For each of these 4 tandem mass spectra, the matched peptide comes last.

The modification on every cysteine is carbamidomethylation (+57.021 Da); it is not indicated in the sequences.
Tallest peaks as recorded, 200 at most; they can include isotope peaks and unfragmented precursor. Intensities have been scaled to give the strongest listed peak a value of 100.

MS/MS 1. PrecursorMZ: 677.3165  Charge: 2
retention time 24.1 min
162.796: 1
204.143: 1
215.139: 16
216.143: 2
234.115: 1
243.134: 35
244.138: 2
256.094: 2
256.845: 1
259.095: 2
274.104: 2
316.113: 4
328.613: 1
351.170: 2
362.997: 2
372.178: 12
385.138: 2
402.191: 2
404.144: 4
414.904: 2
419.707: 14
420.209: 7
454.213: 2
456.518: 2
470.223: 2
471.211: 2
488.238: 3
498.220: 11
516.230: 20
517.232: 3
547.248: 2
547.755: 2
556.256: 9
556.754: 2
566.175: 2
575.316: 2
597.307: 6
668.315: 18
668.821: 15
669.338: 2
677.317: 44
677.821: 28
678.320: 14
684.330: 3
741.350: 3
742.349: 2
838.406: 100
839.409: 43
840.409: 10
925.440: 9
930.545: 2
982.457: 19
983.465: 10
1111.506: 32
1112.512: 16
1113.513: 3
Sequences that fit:
1. LEEGSPGSGTYTR (0.99)
PTMs: none | Monoisotopic mass: 1352.6208 Da | Intensity explained: 94% | Organism: Homo sapiens
Peak identities:
597.31	y5+
684.33	y6+
741.35	y7+
838.41	y8+
419.71	y8++
925.44	y9+
982.46	y10+
1111.51	y11+
556.26	y11++
243.13	b2+
372.18	b3+
516.23	b5+
454.21	y9-H2O++
547.25	y11-H2O++
498.22	b5-H2O+
215.14	a2+
488.24	a5+
668.32	precursor-H2O++
677.32	precursor++
256.09	internal-EGS-H2O
274.10	internal-EGS
316.11	internal-EEG
216.14	a2+ iso1
244.14	b2+ iso1
420.21	y8++ iso1
517.23	b5+ iso1
556.75	y11++ iso1
668.82	precursor-H2O++ iso1
677.82	precursor++ iso1
678.32	precursor++ iso2
742.35	y7+ iso1
839.41	y8+ iso1
840.41	y8+ iso2
983.47	y10+ iso1
1112.51	y11+ iso1
1113.51	y11+ iso2

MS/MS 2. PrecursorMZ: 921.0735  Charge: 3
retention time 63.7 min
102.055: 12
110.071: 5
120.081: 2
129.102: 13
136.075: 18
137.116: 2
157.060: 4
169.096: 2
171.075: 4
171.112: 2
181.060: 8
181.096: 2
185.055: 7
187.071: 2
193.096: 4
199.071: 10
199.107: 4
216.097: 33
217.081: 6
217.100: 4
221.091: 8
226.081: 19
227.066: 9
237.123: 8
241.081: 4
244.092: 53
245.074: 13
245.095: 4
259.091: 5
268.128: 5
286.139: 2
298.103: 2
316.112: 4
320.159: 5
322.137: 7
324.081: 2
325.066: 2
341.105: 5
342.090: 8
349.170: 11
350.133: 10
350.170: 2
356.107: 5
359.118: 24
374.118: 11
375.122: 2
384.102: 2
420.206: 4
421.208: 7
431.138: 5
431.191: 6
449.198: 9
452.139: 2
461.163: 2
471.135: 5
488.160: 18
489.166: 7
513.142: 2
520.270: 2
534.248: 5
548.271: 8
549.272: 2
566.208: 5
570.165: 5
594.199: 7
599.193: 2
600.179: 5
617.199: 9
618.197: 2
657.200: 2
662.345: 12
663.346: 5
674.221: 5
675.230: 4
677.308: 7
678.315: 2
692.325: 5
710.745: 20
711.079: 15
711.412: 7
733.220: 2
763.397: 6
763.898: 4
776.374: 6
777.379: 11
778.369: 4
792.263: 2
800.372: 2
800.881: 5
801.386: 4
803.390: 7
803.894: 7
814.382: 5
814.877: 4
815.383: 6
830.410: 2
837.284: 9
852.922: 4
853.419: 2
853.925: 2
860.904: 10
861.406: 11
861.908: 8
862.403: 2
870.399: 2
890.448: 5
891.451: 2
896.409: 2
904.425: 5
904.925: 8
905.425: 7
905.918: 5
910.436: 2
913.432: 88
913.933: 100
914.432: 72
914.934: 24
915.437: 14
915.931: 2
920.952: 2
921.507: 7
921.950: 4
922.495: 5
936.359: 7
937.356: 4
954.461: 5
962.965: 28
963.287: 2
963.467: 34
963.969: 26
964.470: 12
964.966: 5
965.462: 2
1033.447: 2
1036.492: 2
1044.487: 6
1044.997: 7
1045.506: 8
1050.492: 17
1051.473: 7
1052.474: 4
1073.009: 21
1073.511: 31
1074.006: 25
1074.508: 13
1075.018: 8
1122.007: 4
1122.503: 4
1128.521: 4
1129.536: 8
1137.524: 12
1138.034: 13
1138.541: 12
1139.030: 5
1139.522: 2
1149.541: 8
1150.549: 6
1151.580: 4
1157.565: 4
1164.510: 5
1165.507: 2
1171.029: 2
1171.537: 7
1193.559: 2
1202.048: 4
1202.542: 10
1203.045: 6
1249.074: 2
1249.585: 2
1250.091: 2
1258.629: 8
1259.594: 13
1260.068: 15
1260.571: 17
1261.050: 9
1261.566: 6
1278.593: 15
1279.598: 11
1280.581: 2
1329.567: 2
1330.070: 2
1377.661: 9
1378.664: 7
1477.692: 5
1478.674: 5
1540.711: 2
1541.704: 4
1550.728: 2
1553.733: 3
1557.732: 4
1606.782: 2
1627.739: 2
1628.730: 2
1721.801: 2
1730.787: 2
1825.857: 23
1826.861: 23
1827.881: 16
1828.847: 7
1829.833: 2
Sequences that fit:
1. NEDEEGYVPTSYVEVCLDKNAKDS (0.99)
PTMs: only the fixed ones | Monoisotopic mass: 2760.2072 Da | Intensity explained: 70% | Organism: Homo sapiens
Peak identities:
349.17	y3+
420.21	y4+
534.25	y5+
662.35	y6+
777.38	y7+
890.45	y8+
1050.49	y9+
1149.54	y10+
1278.59	y11+
1377.66	y12+
1540.71	y13+
1627.74	y14+
814.38	y14++
1825.86	y16+
913.43	y16++
962.97	y17++
1044.49	y18++
1073.01	y19++
1137.52	y20++
1202.05	y21++
244.09	b2+
359.12	b3+
488.16	b4+
617.20	b5+
674.22	b6+
837.28	b7+
936.36	b8+
1033.45	y9-NH3+
904.43	y16-H2O++
904.93	y16-NH3++
954.46	y17-NH3++
1128.52	y20-H2O++
226.08	b2-H2O+
227.07	b2-NH3+
341.11	b3-H2O+
342.09	b3-NH3+
471.14	b4-NH3+
599.19	b5-H2O+
600.18	b5-NH3+
657.20	b6-NH3+
216.10	a2+
171.11	internal-PT-CO
181.10	internal-PT-H2O
187.07	internal-EG
193.10	internal-GY-CO
199.11	internal-PT
217.08	internal-ED-CO
221.09	internal-GY
241.08	internal-EE-H2O
245.07	internal-ED
259.09	internal-EE
268.13	internal-PTS-H2O
286.14	internal-PTS
298.10	internal-EEG-H2O
316.11	internal-EEG
320.16	internal-GYV
350.13	internal-EGY
350.17	internal-SYV
356.11	internal-EDE-H2O
374.12	internal-EDE
431.14	internal-DEEG
449.20	internal-EGYV
548.27	internal-PTSYV
677.31	internal-PTSYVE
102.06	Imm-E
136.08	Imm-Y
217.10	a2+ iso1
245.10	b2+ iso1
375.12	internal-EDE iso1
489.17	b4+ iso1
549.27	internal-PTSYV iso1
618.20	b5+ iso1
663.35	y6+ iso1
675.23	b6+ iso1
678.32	internal-PTSYVE iso1
814.88	y14++ iso1
815.38	y14++ iso2
891.45	y8+ iso1
905.43	y16-NH3++ iso1
913.93	y16++ iso1
914.43	y16++ iso2
914.93	y16++ iso3
937.36	b8+ iso1
963.47	y17++ iso1
963.97	y17++ iso2
964.47	y17++ iso3
1045.00	y18++ iso1
1045.51	y18++ iso2
1073.51	y19++ iso1
1074.01	y19++ iso2
1074.51	y19++ iso3
1138.03	y20++ iso1
1138.54	y20++ iso2
1150.55	y10+ iso1
1202.54	y21++ iso1
1203.05	y21++ iso2
1279.60	y11+ iso1
1378.66	y12+ iso1
1628.73	y14+ iso1
1826.86	y16+ iso1

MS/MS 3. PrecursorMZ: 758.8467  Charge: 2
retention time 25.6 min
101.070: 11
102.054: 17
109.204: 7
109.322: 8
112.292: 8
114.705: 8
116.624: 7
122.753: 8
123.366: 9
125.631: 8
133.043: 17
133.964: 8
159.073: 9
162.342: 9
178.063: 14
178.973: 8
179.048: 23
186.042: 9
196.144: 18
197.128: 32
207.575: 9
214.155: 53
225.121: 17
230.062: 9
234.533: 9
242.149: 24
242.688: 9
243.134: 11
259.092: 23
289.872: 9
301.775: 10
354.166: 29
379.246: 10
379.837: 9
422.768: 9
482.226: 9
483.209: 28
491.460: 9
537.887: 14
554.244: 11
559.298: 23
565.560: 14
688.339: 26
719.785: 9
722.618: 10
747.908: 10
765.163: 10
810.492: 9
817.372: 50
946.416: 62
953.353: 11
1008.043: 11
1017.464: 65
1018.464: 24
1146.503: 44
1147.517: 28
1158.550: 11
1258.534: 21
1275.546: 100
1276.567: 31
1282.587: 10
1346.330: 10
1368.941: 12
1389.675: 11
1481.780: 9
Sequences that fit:
1. QLEEAEEEAQRAN (0.99)
PTMs: none | Monoisotopic mass: 1515.6801 Da | Intensity explained: 55% | Organism: Homo sapiens
Peak identities:
559.30	y5+
688.34	y6+
817.37	y7+
946.42	y8+
1017.46	y9+
1146.50	y10+
1275.55	y11+
242.15	b2+
1258.53	y11-NH3+
225.12	b2-NH3+
354.17	b3-NH3+
482.23	b4-H2O+
483.21	b4-NH3+
554.24	b5-NH3+
101.07	a1+
214.16	a2+
243.13	internal-LE
259.09	internal-EE
102.05	Imm-E
1018.46	y9+ iso1

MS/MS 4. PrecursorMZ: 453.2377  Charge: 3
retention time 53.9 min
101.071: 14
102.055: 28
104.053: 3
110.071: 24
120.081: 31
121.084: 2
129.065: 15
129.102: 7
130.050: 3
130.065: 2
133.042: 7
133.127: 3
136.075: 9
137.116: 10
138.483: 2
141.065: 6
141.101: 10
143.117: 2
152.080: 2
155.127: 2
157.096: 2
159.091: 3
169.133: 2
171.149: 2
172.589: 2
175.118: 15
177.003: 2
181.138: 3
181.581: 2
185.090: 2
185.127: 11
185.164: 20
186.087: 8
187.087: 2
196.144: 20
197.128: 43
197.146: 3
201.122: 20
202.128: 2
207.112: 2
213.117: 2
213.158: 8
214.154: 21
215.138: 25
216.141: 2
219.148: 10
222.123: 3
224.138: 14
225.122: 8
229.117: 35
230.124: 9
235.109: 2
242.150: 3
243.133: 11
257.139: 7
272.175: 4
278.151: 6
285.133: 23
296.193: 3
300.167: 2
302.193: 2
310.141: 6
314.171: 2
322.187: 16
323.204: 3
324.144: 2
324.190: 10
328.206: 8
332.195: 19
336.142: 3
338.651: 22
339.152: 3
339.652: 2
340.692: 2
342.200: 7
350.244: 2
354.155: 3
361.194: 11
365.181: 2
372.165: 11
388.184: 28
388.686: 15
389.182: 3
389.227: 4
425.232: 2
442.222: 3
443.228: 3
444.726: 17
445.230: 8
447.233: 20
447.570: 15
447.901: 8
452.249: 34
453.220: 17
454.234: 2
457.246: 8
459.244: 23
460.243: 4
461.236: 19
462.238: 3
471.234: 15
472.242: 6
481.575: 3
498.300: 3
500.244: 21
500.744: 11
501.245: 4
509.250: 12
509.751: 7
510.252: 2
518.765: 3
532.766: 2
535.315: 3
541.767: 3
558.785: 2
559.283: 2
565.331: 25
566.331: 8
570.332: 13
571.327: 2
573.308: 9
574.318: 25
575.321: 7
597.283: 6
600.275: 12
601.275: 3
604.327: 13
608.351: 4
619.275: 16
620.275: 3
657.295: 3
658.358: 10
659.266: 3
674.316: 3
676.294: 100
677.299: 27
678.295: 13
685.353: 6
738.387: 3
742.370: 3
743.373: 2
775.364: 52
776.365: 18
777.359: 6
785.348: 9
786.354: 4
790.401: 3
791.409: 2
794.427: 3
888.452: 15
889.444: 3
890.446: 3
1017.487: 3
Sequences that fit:
1. QLVEIVGCHFR (0.99)
PTMs: only the fixed ones | Monoisotopic mass: 1356.6972 Da | Intensity explained: 61% | Organism: Homo sapiens
Peak identities:
175.12	y1+
322.19	y2+
459.24	y3+
230.12	y3++
619.28	y4+
310.14	y4++
676.29	y5+
338.65	y5++
775.36	y6+
388.18	y6++
888.45	y7+
444.73	y7++
1017.49	y8+
509.25	y8++
558.79	y9++
242.15	b2+
518.77	b9++
442.22	y3-NH3+
659.27	y5-NH3+
500.24	y8-H2O++
224.14	b2-H2O+
225.12	b2-NH3+
323.20	b3-H2O+
324.19	b3-NH3+
565.33	b5-H2O+
101.07	a1+
214.15	a2+
447.23	precursor-H2O+++
129.10	internal-VG-CO
157.10	internal-VG
185.16	internal-LV-CO
201.12	internal-VE-CO
213.16	internal-LV
215.14	internal-EI-CO
229.12	internal-VE
243.13	internal-EI
257.14	internal-HF-CO
285.13	internal-HF
342.20	internal-LVE
102.06	Imm-E
110.07	Imm-H
120.08	Imm-F
133.04	Imm-C(cam)
121.08	Imm-F iso1
202.13	internal-VE-CO iso1
216.14	internal-EI-CO iso1
339.15	y5++ iso1
339.65	y5++ iso2
388.69	y6++ iso1
445.23	y7++ iso1
447.57	precursor-H2O+++ iso1
447.90	precursor-H2O+++ iso2
460.24	y3+ iso1
500.74	y8-H2O++ iso1
501.25	y8-H2O++ iso2
509.75	y8++ iso1
510.25	y8++ iso2
559.28	y9++ iso1
566.33	b5-H2O+ iso1
620.28	y4+ iso1
677.30	y5+ iso1
776.37	y6+ iso1

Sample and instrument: The sample analysed here came from Homo sapiens. The experiment used HCD for fragmentation.